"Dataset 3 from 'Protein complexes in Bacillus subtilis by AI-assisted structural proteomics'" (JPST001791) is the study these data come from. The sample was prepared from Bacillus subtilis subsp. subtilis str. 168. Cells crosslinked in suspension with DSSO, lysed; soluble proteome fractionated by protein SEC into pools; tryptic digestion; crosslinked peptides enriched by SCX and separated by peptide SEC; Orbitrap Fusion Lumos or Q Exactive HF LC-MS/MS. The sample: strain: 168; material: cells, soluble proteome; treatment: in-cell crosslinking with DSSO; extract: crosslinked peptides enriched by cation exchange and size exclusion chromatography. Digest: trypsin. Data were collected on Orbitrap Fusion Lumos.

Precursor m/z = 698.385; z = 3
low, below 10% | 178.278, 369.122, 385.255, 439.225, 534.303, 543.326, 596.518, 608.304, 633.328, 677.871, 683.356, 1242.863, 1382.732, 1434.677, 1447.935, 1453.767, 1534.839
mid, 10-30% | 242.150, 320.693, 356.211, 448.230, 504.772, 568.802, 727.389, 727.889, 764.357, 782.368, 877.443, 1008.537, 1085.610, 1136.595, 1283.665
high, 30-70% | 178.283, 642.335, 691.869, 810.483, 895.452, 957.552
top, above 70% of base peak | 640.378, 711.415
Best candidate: HELDLSSILQFVAPGTPLR
How sure: near certain
Molecular formula: C95H153N25O28; Theoretical neutral mass: 2092.1317 Da; Backbone bonds with an ion: 10 of 18; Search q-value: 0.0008; Protein's organism: Bacillus subtilis; Neutral mass: 2092.133 Da
Peaks accounted for: 640.38 y6; 711.42 y7; 810.48 y8; 895.45 b8; 642.34 b11^2; 957.55 y9; 691.87 b12^2; 1136.60 b10; 504.77 b9^2; 568.80 b10^2; 1008.54 b9; 320.69 y6^2; 242.15 internal LQ; 877.44 b8-18; 782.37 b7; 448.23 b8^2; 727.89 b13^2 isotope; 727.39 b13^2; 356.21 y7^2; 764.36 b7-18; 1085.61 y10; 1283.67 b11; 439.23 b8-18^2; 385.26 y3; 534.30 y10-18^2; 683.36 b12-17^2; 1382.73 b12; 633.33 b11-18^2; 608.30 b5; 543.33 y5; 1453.77 b13